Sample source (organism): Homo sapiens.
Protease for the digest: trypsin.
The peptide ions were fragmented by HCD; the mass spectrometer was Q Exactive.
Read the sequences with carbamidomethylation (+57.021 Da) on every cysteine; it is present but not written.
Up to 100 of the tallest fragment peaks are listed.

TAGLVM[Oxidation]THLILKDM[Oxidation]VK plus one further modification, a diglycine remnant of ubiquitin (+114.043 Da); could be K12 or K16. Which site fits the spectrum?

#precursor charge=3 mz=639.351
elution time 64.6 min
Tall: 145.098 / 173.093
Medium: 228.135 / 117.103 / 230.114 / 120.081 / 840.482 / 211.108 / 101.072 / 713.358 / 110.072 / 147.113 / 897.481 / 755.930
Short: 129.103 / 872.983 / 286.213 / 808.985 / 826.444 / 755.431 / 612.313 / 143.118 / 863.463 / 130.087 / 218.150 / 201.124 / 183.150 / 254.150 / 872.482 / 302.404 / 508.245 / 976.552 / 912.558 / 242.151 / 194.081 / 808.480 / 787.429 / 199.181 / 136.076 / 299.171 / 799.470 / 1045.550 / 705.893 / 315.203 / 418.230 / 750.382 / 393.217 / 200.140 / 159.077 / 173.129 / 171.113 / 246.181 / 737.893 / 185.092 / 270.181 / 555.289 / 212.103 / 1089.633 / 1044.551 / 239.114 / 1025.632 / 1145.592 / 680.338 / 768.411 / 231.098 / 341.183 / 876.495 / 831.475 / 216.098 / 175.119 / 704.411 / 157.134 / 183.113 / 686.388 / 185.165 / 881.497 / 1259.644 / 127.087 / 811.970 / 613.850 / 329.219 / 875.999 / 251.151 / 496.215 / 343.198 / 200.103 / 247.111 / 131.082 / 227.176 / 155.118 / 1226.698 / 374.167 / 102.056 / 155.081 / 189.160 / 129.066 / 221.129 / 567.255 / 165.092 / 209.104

The site is K12: TAGLVM[Oxidation]THLILK[GG]DM[Oxidation]VK. It is K12, and not K16, that fits y1 at 147.113, y3 at 393.217 and y4 at 508.245.

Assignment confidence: 99%
What each peak is: 110.072 (imm. H), 129.103 (y1-H2O), 130.087 (y1-NH3), 145.098 (a2), 147.113 (y1), 155.081 (b2-H2O), 173.093 (b2), 212.103 (b3-H2O), 230.114 (b3), 242.151 (internal AGL), 246.181 (y2), 270.181 (internal GLV), 315.203 (a4), 329.219 (y3-CH4SO), 343.198 (b4), 393.217 (y3), 508.245 (y4), 613.850 (y9(2+)), 686.388 (y5-CH4SO), 705.893 (y11-CH4SO(2+)), 737.893 (y11(2+)), 750.382 (y5), 755.431 (y12-CH4SO(2+)), 755.930 (y12-CH4SO(2+)+i), 787.429 (y12(2+)), 799.470 (y6-CH4SO), 840.482 (y14-CH4SO(2+)), 863.463 (y6), 872.482 (y14(2+)), 872.983 (y14(2+)+i), 876.495 (b9-CH4SO), 912.558 (y7-CH4SO), 976.552 (y7), 1025.632 (y8-CH4SO), 1089.633 (y8), 1226.698 (y9)